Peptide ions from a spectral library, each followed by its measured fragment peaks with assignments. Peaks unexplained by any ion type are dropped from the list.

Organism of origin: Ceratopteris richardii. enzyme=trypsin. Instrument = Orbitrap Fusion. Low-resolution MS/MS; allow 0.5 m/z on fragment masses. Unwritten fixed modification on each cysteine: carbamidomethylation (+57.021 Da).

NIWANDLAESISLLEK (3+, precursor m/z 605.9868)
	228.17	9 <b(2)>
	460.05	14 <y(8)²⁺>
	495.61	20 <y(9)²⁺>
	502.43	25 <y(4)>
	589.20	100 <y(5)>
	590.17	44 <y(5)+i>
	658.08	33 <b(12)²⁺>
	702.43	31 <y(6)>
	703.32	8 <y(6)+i>
	771.32	59 <b(14)²⁺>
	789.46	19 <y(7)>
	795.14	74 <y(14)²⁺>
	827.42	16 <b(7)>
	828.44	11 <b(7)+i>
	835.38	9 <b(15)²⁺>
	898.44	14 <b(8)>
	918.54	10 <y(8)>
Chance of being right: 99%

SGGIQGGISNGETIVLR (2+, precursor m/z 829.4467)
	387.34	21 <y(3)>
	443.12	10 <b(5)>
	500.18	11 <b(6) or y(4)>
	540.19	11 <b(7)-NH3>
	601.48	18 <y(5)>
	670.25	15 <b(8)>
	672.35	13 <y(13)²⁺>
	757.29	31 <b(9)>
	758.38	12 <b(9)+i>
	787.42	30 <y(7)>
	820.29	20 <prec-H2O²⁺>
	901.45	27 <y(8)>
	902.52	14 <y(8)+i>
	988.50	100 <y(9)>
	989.59	29 <y(9)+i>
	1101.49	17 <y(10)>
	1158.60	26 <y(11) or b(13)>
	1215.59	69 <y(12)>
	1216.71	42 <y(12)+i>
	1271.66	17 <b(14)>
	1343.80	20 <y(13)>
	1370.61	11 <b(15)>
Chance of being right: 99%